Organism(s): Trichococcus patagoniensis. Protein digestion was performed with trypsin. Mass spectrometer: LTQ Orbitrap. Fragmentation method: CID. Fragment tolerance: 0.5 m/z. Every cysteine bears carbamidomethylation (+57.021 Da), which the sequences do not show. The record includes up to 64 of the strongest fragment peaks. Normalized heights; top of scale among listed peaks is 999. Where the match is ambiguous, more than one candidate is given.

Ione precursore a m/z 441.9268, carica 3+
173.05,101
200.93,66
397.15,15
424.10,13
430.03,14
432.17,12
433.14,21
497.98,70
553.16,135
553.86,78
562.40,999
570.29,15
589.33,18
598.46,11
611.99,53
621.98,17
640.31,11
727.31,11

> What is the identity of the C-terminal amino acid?
Lysine (K).

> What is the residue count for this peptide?
Residues: 11.

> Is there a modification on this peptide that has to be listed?
No reportable modification.

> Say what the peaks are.
y5 at 640.31; y8++ +ILK at 497.98; y9++ +E at 562.40; y10++ +V at 611.99; b2 +TV at 200.93; y9-H2O++ at 553.16; a2 at 173.05

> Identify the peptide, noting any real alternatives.
TVEILKQDLHK - 99%

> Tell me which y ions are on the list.
y5, y8, y9 and y10.

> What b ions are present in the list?
b2.

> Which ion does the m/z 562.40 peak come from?
The peak at m/z 562.40 is the ion y9++, which here means the last 9 residues (EILKQDLHK), charge 2+.

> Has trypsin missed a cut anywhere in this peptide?
The number of missed sites is 1: after K6.